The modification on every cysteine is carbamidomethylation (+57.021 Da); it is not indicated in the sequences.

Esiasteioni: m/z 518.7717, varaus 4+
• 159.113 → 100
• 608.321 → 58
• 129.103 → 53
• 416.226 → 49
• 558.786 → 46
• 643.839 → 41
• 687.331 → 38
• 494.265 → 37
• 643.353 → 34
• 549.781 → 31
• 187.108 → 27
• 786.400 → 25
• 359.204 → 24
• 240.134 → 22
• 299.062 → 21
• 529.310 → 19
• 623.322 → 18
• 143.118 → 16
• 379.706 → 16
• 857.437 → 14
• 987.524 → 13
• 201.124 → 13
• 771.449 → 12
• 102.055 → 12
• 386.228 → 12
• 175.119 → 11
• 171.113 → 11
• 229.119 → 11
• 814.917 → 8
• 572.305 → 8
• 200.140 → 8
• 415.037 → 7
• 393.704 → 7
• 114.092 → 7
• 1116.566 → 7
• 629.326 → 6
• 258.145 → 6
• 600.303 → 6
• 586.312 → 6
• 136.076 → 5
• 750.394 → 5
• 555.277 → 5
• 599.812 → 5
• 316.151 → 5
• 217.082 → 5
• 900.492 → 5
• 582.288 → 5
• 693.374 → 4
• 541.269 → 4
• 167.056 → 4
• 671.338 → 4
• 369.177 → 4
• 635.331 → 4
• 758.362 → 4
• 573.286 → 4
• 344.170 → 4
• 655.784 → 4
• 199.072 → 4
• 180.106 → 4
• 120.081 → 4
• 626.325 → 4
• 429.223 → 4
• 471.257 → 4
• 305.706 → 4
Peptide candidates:
1. SVEKENVAVESEKNLGPSR - confident, 99%
Formula: C86H146N26O33 | Monoisotopic mass: 2071.0546 Da | Mass error: +1.5 ppm | Intensity explained: 81% | Source protein: Coiled-coil domain-containing protein 9 (CCDC9, Q9Y3X0) | Taxon: Homo sapiens
Peak annotations: 175.12 [y1 +R], 359.20 [y3 +PS], 180.11 [y3(2+)], 416.23 [y4 +G], 529.31 [y5 +L], 643.35 [y6 +N], 771.45 [y7 +K], 386.23 [y7(2+)], 900.49 [y8 +E], 987.52 [y9 +S], 494.27 [y9(2+)], 1116.57 [y10 +E], 558.79 [y10(2+)], 608.32 [y11(2+) +V], 643.84 [y12(2+) +A], 693.37 [y13(2+) +V], 750.39 [y14(2+) +N], 814.92 [y15(2+) +E], 586.31 [y16(3+) +K], 629.33 [y17(3+) +E], 187.11 [b2 +SV], 316.15 [b3 +E], 573.29 [b5 +KE], 687.33 [b6 +N], 344.17 [b6(2+)], 786.40 [b7 +V], 393.70 [b7(2+)], 857.44 [b8 +A], 429.22 [b8(2+)], 626.33 [y6-NH3], 549.78 [y10-H2O(2+)], 599.81 [y11-NH3(2+)], 635.33 [y12-NH3(2+)], 555.28 [b5-H2O], 159.11 [a2], 143.12 [int. VA-CO], 171.11 [int. VA], 199.07 [int. ES-H2O], 201.12 [int. VE-CO], 217.08 [int. ES], 229.12 [int. VE], 240.13 [int. EK-H2O], 258.15 [int. EK], 471.26 [int. KENV], 102.06 [imm E]

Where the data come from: The biological material was derived from Homo sapiens. Proteins were cut into peptides with trypsin. Fragmented using HCD.